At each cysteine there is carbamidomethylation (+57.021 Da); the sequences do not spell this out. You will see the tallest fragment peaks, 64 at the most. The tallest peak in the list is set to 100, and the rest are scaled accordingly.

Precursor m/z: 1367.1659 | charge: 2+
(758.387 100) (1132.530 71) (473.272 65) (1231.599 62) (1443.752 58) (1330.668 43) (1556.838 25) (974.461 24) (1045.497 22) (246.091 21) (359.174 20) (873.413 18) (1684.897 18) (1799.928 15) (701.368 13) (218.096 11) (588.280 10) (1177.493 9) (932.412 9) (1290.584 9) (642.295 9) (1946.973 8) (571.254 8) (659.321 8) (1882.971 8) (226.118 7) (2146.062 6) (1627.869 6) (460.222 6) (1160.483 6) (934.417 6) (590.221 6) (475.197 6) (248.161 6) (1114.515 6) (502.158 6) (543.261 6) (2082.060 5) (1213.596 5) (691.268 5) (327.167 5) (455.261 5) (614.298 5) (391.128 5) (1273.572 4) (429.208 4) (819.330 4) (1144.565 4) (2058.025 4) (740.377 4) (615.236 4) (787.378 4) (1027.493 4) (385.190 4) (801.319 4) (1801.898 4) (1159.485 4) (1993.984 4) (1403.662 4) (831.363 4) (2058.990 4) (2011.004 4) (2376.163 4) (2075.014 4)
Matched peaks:
- 218.10: a2
- 226.12: internal PQ
- 246.09: b2
- 248.16: y2
- 327.17: internal PQT
- 359.17: b3
- 391.13: internal QM(ox)D
- 455.26: y4-H2O
- 460.22: b4
- 473.27: y4
- 571.25: b6-NH3
- 588.28: b6
- 642.30: b7-NH3
- 659.32: b7
- 701.37: y6
- 740.38: y7-H2O
- 758.39: y7
- 787.38: b8
- 873.41: y8
- 934.42: b9
- 974.46: y9
- 1027.49: y10-H2O
- 1045.50: y10
- 1114.52: y11-H2O
- 1132.53: y11
- 1159.49: b12-H2O
- 1177.49: b12
- 1213.60: y12-H2O
- 1231.60: y12
- 1290.58: b13
- 1330.67: y13
- 1403.66: b14
- 1443.75: y14
- 1556.84: y15
- 1627.87: y16
- 1684.90: y17
- 1799.93: y18
- 1946.97: y19
- 2075.01: y20
- 2082.06: y21-CH4SO
- 2146.06: y21
Peptide candidates:
1. NMITGAAQM(ox)DGAILVVSATDGPMPQTK	0.99
Share of listed intensity explained: 87% | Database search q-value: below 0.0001 | Neutral mass: 2732.317 Da | Residues whose order the peaks leave open: N1-M2, G5-A6, P22-M23, P24-Q25, T26-K27

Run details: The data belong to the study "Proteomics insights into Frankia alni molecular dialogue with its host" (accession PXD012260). The sample material stems from Frankia alni ACN14a. Proteins briefly run into SDS-PAGE, excised as a single band, trypsin-digested; peptides analysed by nanoLC-MS/MS on a Q Exactive HF. Conditions of this sample: strain: ACN14a. The enzyme used for digestion was trypsin.